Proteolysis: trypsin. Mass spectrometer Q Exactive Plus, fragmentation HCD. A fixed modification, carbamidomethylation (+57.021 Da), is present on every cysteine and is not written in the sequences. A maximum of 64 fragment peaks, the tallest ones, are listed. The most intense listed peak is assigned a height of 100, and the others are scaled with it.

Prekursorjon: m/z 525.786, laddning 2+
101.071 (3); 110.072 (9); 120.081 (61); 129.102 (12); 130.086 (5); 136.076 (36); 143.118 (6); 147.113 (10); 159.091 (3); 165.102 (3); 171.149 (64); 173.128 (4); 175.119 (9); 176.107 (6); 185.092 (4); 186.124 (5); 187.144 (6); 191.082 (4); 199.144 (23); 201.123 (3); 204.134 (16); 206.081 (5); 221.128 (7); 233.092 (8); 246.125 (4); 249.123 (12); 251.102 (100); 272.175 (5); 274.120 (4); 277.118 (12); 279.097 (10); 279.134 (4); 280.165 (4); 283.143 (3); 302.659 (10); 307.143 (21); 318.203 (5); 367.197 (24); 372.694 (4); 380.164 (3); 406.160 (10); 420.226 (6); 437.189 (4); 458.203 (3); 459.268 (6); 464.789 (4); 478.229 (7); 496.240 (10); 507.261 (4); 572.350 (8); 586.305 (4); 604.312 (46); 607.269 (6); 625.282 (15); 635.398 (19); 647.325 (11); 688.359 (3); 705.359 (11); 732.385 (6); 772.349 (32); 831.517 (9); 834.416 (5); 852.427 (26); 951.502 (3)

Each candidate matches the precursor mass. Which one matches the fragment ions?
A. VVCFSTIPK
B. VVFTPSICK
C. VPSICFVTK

B, sequence VVFTPSICK.

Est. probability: 0.99
Ions assigned:
y1: 147.113
y2: 307.143
y3: 420.226
y4: 507.261
y5: 604.312
y5²⁺: 302.659
y6: 705.359
y7: 852.427
y8: 951.502
b2: 199.144
y1-H2O: 129.102
y1-NH3: 130.086
y5-H2O: 586.305
y7-H2O: 834.416
a2: 171.149
internal PSIC: 458.203
immonium F: 120.081
Likely co-fragmented peptide: DYFEEYGK, 2+, precursor 525.72. Ions: y2 204.134, b2 279.097, y3 367.197, y4 496.240, y5 625.282, y6 772.349